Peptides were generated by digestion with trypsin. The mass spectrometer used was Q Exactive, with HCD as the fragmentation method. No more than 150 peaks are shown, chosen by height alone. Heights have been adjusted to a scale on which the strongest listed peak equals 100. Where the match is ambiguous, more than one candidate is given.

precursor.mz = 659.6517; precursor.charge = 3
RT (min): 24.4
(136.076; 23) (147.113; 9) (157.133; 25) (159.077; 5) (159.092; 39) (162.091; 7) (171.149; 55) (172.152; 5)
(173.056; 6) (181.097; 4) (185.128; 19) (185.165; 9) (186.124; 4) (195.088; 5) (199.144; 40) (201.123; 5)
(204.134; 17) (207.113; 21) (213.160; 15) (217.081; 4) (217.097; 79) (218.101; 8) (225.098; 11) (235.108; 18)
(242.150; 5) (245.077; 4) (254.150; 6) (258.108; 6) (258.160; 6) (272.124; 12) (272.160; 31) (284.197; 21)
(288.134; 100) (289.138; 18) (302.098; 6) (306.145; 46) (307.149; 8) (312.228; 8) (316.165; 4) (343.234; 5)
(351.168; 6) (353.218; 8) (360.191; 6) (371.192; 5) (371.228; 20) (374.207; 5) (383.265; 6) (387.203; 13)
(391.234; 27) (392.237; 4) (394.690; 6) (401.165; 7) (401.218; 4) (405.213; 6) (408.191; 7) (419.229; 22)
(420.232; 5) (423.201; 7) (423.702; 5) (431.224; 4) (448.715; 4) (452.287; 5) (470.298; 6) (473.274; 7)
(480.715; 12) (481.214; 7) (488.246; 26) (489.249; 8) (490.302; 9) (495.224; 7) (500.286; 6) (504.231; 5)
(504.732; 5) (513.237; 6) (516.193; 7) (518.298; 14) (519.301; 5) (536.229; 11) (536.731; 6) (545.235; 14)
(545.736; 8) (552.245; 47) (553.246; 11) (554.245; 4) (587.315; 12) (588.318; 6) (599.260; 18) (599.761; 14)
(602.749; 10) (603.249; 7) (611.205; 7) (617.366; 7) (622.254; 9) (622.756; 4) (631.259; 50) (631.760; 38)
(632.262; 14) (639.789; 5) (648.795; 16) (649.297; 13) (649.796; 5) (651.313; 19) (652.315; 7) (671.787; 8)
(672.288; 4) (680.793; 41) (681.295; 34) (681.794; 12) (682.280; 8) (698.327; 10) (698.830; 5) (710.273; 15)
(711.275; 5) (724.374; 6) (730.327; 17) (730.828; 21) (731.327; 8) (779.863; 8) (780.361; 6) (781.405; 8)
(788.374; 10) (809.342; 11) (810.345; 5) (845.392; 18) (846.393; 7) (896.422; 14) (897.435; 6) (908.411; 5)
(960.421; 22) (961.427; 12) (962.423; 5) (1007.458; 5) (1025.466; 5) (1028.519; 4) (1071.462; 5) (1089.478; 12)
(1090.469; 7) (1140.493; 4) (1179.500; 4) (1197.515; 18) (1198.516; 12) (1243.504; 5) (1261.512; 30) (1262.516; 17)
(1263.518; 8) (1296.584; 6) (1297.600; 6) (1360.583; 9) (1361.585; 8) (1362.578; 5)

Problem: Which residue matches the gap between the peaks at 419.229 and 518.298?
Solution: They sit 99.069 apart, and that matches valine (V) (residue mass 99.068).

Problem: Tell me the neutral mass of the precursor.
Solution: Computed: 1975.933 Da. Method: (m/z − 1.00728) × 3.

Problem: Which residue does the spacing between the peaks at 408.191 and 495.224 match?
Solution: The step is 87.033; serine (S) has residue mass 87.032 and matches it.

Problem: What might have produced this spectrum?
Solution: FSALVVVGDEN(deam)GHVGSGM(ox)GK
Estimated probability: 99%

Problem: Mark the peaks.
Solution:
288.134  b3-H2O
217.097  b2-H2O
171.149  int. VV-CO
631.259  y13²⁺
552.245  y6
306.145  b3
680.793  y14²⁺
199.144  int. VV
631.760  y13²⁺ isotope
681.295  y14²⁺ isotope
272.160  int. SAL
1261.512  y13
391.234  a4
488.246  y6-CH4SO
157.133  int. AL-CO
960.421  y10
419.229  b4
730.828  y15²⁺ isotope
284.197  int. ALV
207.113  a2
371.228  int. SALV
185.128  int. AL
651.313  y7
845.392  y9
289.138  b3-H2O isotope
599.260  y13-CH4SO²⁺
1197.515  y13-CH4SO
235.108  b2
1262.516  y13 isotope
204.134  y2
730.327  y15²⁺
648.795  y14-CH4SO²⁺
213.160  int. LV
545.235  y11²⁺
632.262  y13²⁺ 2nd isotope
896.422  y10-CH4SO
599.761  y13-CH4SO²⁺ isotope
518.298  b5
649.297  y14-CH4SO²⁺ isotope
961.427  y10 isotope
480.715  y10²⁺
681.794  y14²⁺ 2nd isotope
1198.516  y13-CH4SO isotope
587.315  y7-CH4SO
272.124  int. VGD
553.246  y6 isotope
536.229  y11-H2O²⁺
698.327  y15-CH4SO²⁺
788.374  y8
602.749  y12²⁺
1360.583  y14
490.302  a5
185.165  int. LV-CO
147.113  y1
622.254  y13-H2O²⁺
312.228  int. LVV
779.863  y16²⁺
489.249  y6-CH4SO isotope
671.787  y14-H2O²⁺
307.149  b3 isotope
1361.585  y14 isotope
1263.518  y13 2nd isotope
218.101  b2-H2O isotope
545.736  y11²⁺ isotope
731.327  y15²⁺ 2nd isotope
652.315  y7 isotope
617.366  b6
495.224  y5
481.214  y10²⁺ isotope
846.393  y9 isotope
603.249  y12²⁺ isotope
423.201  y9²⁺
401.165  int. VGDE
408.191  y4
394.690  y8²⁺
1296.584  y14-CH4SO
536.731  y11-H2O²⁺ isotope
383.265  int. ALVV
500.286  b5-H2O
302.098  int. GDE
780.361  y16²⁺ isotope
173.056  int. GD
724.374  y8-CH4SO
254.150  int. SAL-H2O
588.318  y7-CH4SO isotope
351.168  y3
513.237  y11-CH4SO²⁺
371.192  int. VVGD
1025.466  y11-CH4SO
1362.578  y14 2nd isotope
195.088  int. GH
159.077  int. SA
649.796  y14-CH4SO²⁺ 2nd isotope
420.232  b4 isotope
698.830  y15-CH4SO²⁺ isotope
519.301  b5 isotope
423.702  y9²⁺ isotope
172.152  int. VV-CO isotope
1243.504  y13-H2O
1071.462  y11-H2O
962.423  y10 2nd isotope
392.237  a4 isotope
431.224  y5-CH4SO
672.288  y14-H2O²⁺ isotope
186.124  y2-H2O
554.245  y6 2nd isotope
622.756  y13-H2O²⁺ isotope
448.715  y10-CH4SO²⁺
217.081  int. DE-CO
401.218  b4-H2O
1140.493  y12-CH4SO
245.077  int. DE